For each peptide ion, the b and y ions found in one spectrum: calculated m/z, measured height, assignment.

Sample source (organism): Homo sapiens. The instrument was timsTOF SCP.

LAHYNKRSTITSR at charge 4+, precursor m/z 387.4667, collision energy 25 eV
363.20 | 100 [y3]
476.28 | 95 [y4]
613.34 | 94 [y10(2+)]
536.29 | 88 [b9(2+)]
664.36 | 85 [y6]
577.33 | 81 [y5]
474.78 | 75 [y8(2+)]
262.15 | 74 [y2]
531.80 | 68 [y9(2+)]
322.19 | 60 [b3]
364.20 | 51 [b6(2+)]
820.46 | 38 [y7]

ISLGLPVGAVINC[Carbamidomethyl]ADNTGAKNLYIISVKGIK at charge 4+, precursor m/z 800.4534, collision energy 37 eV
371.23 | 100 [b4]
484.31 | 37 [b5]
510.83 | 32 [y9(2+)]
201.12 | 31 [b2]
917.53 | 31 [y17(2+)]
802.99 | 31 [y15(2+)]
1033.06 | 30 [y19(2+)]
860.01 | 29 [y16(2+)]
317.22 | 28 [y3]
544.38 | 28 [y5]
445.31 | 27 [y4]
1090.08 | 25 [y20(2+)]
631.41 | 23 [y6]
688.44 | 23 [y12(2+)]
744.50 | 22 [y7]
857.58 | 22 [y8]
808.49 | 21 [b9]
1146.62 | 18 [y21(2+)]
680.43 | 16 [b7]
1020.65 | 15 [y9]
581.37 | 14 [b6]
953.04 | 13 [y18(2+)]
314.21 | 13 [b3]
907.56 | 10 [b10]
624.39 | 10 [y11(2+)]
1260.19 | 10 [y24(2+)]
737.46 | 7 [b8]
752.47 | 4 [y14(2+)]

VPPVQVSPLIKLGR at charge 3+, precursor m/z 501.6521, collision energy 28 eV
699.49 | 100 [y6]
398.77 | 96 [y7(2+)]
442.29 | 94 [y8(2+)]
653.91 | 89 [y12(2+)]
555.85 | 75 [y10(2+)]
702.44 | 75 [y13(2+)]
294.18 | 71 [b3]
796.54 | 63 [y7]
345.22 | 61 [y3]
586.40 | 58 [y5]
883.57 | 48 [y8]
393.25 | 47 [b4]
521.31 | 39 [b5]
707.41 | 35 [b7]
620.38 | 27 [b6]
605.39 | 24 [y11(2+)]
473.32 | 20 [y4]
982.64 | 20 [y9]

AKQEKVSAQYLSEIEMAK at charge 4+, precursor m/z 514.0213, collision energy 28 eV
478.23 | 100 [y4]
485.77 | 58 [b9(2+)]
623.84 | 57 [b11(2+)]
591.32 | 56 [y5]
349.19 | 50 [y3]
460.74 | 49 [y8(2+)]
218.15 | 47 [y2]
421.74 | 46 [b8(2+)]
328.20 | 45 [b3]
585.34 | 43 [b5]
667.36 | 42 [b12(2+)]
807.39 | 37 [y7]
457.24 | 36 [b4]
842.47 | 35 [b8]
720.36 | 34 [y6]
684.40 | 33 [b6]
920.48 | 27 [y8]
970.53 | 25 [b9]
1083.54 | 25 [y9]
567.30 | 16 [b10(2+)]
1133.59 | 16 [b10]

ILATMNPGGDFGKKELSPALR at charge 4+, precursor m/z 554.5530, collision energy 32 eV
399.26 | 100 [b4]
543.32 | 91 [y5]
656.41 | 90 [y6]
456.29 | 75 [y4]
737.90 | 74 [y14(2+)]
786.43 | 71 [y15(2+)]
359.24 | 67 [y3]
530.30 | 63 [b5]
709.39 | 58 [y13(2+)]
227.18 | 54 [b2]
457.28 | 53 [y8(2+)]
741.40 | 53 [b7]
623.37 | 51 [y11(2+)]
843.45 | 51 [y16(2+)]
521.32 | 43 [y9(2+)]
549.84 | 43 [y10(2+)]
680.88 | 43 [y12(2+)]
1474.80 | 40 [y14]
785.45 | 34 [y7]
1245.73 | 33 [y11]
644.34 | 31 [b6]
913.55 | 23 [y8]
908.97 | 18 [y17(2+)]
1098.66 | 16 [y10]

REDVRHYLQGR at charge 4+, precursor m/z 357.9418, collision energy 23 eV
328.68 | 100 [b5(2+)]
401.18 | 82 [b3]
360.20 | 80 [y3]
397.21 | 77 [b6(2+)]
473.28 | 68 [y4]
656.35 | 66 [b5]
286.15 | 63 [b2]
636.35 | 59 [y5]
500.25 | 41 [b4]

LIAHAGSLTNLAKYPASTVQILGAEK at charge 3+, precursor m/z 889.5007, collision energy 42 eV
727.41 | 100 [b14(2+)]
546.31 | 96 [b11(2+)]
630.38 | 83 [y6]
607.34 | 81 [y12(2+)]
857.51 | 75 [y8]
581.83 | 72 [b12(2+)]
1081.10 | 68 [y21(2+)]
864.49 | 67 [b9]
1091.62 | 67 [b11]
688.87 | 63 [y13(2+)]
752.92 | 63 [y14(2+)]
788.44 | 56 [y15(2+)]
404.21 | 54 [y4]
435.27 | 53 [b4]
811.46 | 49 [b16(2+)]
506.31 | 46 [b5]
978.54 | 42 [b10]
429.26 | 28 [y8(2+)]
1376.74 | 27 [y13]
758.44 | 26 [y7]
1045.59 | 11 [y10]

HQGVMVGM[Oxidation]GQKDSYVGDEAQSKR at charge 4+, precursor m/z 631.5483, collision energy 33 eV
890.43 | 100 [y8]
589.34 | 90 [y5]
686.31 | 73 [b13(2+)]
422.21 | 72 [b4]
518.30 | 71 [y4]
652.32 | 64 [b6]
718.38 | 51 [y6]
390.25 | 50 [y3]
767.84 | 42 [b14(2+)]
359.70 | 34 [y6(2+)]
266.12 | 33 [b2]
445.72 | 27 [y8(2+)]
709.35 | 27 [b7]
585.28 | 27 [b11(2+)]
259.66 | 26 [y4(2+)]
642.79 | 24 [b12(2+)]
620.30 | 22 [y11(2+)]
1041.46 | 22 [b10]
833.41 | 21 [y7]
495.25 | 21 [y9(2+)]
553.26 | 20 [b5]
355.18 | 19 [b7(2+)]
295.17 | 19 [y5(2+)]
834.40 | 18 [y15(2+)]
677.82 | 17 [y12(2+)]
989.50 | 16 [y9]
741.86 | 16 [y13(2+)]
417.21 | 16 [y7(2+)]
576.79 | 16 [y10(2+)]
805.89 | 15 [y14(2+)]
303.21 | 15 [y2]
428.69 | 14 [b8(2+)]
845.89 | 14 [b16(2+)]
903.40 | 14 [b17(2+)]
323.15 | 13 [b3]
913.40 | 13 [b9]
457.20 | 12 [b9(2+)]
817.38 | 12 [b15(2+)]
1003.44 | 11 [b19(2+)]
856.38 | 11 [b8]
1239.60 | 10 [y11]
1152.56 | 7 [y10]
1051.49 | 5 [y19(2+)]
985.97 | 5 [y18(2+)]
936.43 | 5 [y17(2+)]

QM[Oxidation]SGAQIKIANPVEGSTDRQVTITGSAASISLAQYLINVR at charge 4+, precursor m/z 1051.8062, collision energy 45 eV
276.10 | 100 [b2]
742.38 | 66 [b14(2+)]
501.31 | 49 [y4]
1114.06 | 41 [b21(2+)]
614.40 | 40 [y5]
389.23 | 36 [y6(2+)]
777.46 | 36 [y6]
388.23 | 27 [y3]
814.41 | 26 [b16(2+)]
905.52 | 24 [y7]
976.56 | 16 [y8]
1176.67 | 8 [y10]

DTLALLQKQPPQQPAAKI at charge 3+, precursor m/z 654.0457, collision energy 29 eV
815.99 | 100 [y15(2+)]
755.43 | 80 [b7]
627.38 | 77 [y6]
883.52 | 74 [b8]
731.41 | 72 [b13(2+)]
755.44 | 66 [y7]
514.29 | 61 [b5]
723.92 | 59 [y13(2+)]
401.20 | 55 [b4]
330.17 | 46 [b3]
780.47 | 43 [y14(2+)]
499.32 | 42 [y5]
949.55 | 30 [y9]
627.37 | 29 [b6]
475.28 | 22 [y9(2+)]
1011.58 | 22 [b9]

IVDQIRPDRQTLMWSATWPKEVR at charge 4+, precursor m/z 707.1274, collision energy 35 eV
628.38 | 100 [y5]
314.69 | 32 [y5(2+)]
458.26 | 31 [y7(2+)]
493.77 | 31 [y8(2+)]
630.33 | 31 [y10(2+)]
407.73 | 27 [y6(2+)]
915.50 | 23 [y7]
328.19 | 22 [b3]
611.34 | 22 [b10(2+)]
1006.52 | 22 [b17(2+)]
274.19 | 20 [y2]
403.23 | 20 [y3]
569.33 | 19 [b5]
1051.04 | 19 [y17(2+)]
547.31 | 15 [b9(2+)]
531.32 | 15 [y4]
937.51 | 13 [b8]
783.92 | 12 [b13(2+)]
986.54 | 12 [y8]
725.43 | 11 [b6]
1073.57 | 11 [y9]
956.00 | 11 [b16(2+)]
814.46 | 3 [y6]